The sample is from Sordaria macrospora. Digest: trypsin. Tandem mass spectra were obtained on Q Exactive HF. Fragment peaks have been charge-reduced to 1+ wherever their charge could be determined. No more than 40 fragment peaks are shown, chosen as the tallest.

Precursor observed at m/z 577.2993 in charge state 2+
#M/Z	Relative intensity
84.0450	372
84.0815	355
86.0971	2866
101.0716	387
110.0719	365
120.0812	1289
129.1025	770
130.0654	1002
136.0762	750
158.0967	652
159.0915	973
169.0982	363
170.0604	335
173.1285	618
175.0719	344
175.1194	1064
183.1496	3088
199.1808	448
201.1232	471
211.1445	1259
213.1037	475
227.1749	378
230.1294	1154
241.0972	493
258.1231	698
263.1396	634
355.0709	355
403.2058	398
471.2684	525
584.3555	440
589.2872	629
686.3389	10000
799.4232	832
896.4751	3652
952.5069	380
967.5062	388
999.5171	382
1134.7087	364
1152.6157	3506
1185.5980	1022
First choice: WAPLPWNNR (secure, 99%)
Molecular formula: C55H76N16O12 | Error: +1.0 ppm | Share of listed intensity explained: 62% | Backbone bonds with an ion: 7 of 8 | Protein match: Eburicol 14-alpha-demethylase (SMACR_05737, A0A8S8ZRW9) | Protein positions: 238-246 | Species: Sordaria macrospora | Measured neutral mass: 1152.584 Da | Stretches of unproven order: none
Matched peaks:
86.0971  imm L/I
159.0915  imm W
169.0982  int AP
175.1194  y1
183.1496  int PL-CO
211.1445  int PL
230.1294  a2
258.1231  b2
403.2058  y3
589.2872  y4
686.3389  y5
799.4232  y6
896.4751  y7
967.5062  y8